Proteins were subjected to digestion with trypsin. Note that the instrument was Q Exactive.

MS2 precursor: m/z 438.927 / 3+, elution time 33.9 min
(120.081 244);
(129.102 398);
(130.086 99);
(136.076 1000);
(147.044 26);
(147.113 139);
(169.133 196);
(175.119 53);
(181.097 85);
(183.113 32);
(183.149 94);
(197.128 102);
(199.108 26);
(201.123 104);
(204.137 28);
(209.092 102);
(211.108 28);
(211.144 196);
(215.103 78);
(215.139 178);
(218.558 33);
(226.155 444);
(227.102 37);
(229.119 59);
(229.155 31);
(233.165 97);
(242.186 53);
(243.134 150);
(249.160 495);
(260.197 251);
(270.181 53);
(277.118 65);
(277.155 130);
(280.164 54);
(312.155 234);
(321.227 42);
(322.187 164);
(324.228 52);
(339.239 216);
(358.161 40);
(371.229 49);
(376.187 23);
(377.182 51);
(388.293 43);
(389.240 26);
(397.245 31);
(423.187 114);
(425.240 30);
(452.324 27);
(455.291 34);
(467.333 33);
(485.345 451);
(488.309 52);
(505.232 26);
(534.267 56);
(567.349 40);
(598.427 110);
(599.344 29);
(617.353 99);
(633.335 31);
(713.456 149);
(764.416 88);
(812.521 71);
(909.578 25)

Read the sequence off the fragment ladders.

Charge 3+ and m/z 438.927 put the neutral mass of the precursor at 1313.759 Da.

Reading the y ions from the C-terminus, with water plus a proton (19.018) as the start:
y1 147.113: +128.095 = K
y2 260.197: +113.084 = L/I
y3 388.293: +128.096 = K
y4 485.345: +97.052 = P
y5 598.427: +113.082 = L/I
y6 713.456: +115.029 = D
y7 812.521: +99.065 = V
y8 909.578: +97.057 = P
Subtracting the last y ion from MH+: 405.19 = a stretch that the mass alone does not identify

Putting the steps together: (405.19 Da)PVDLPKLK. This is not a full sequence. Mass does not tell L from I, so L stands for either.

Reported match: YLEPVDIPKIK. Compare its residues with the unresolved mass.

405.19 = YLE (calculated 405.190)
Its calculated mass is 1313.759 Da, and the precursor gives 1313.759.

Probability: 99%
Annotation: 129.102 is y1-H2O; 130.086 is y1-NH3; 136.076 is imm(Y); 147.113 is y1; 242.186 is y2-H2O; 249.160 is a2; 260.197 is y2; 277.155 is b2; 312.155 is PVD internal; 339.239 is IPK internal; 388.293 is y3; 425.240 is PVDI internal; 452.324 is IPKI internal; 455.291 is y8++; 467.333 is y4-H2O; 485.345 is y4; 567.349 is y10-H2O++; 598.427 is y5; 713.456 is y6; 812.521 is y7; 909.578 is y8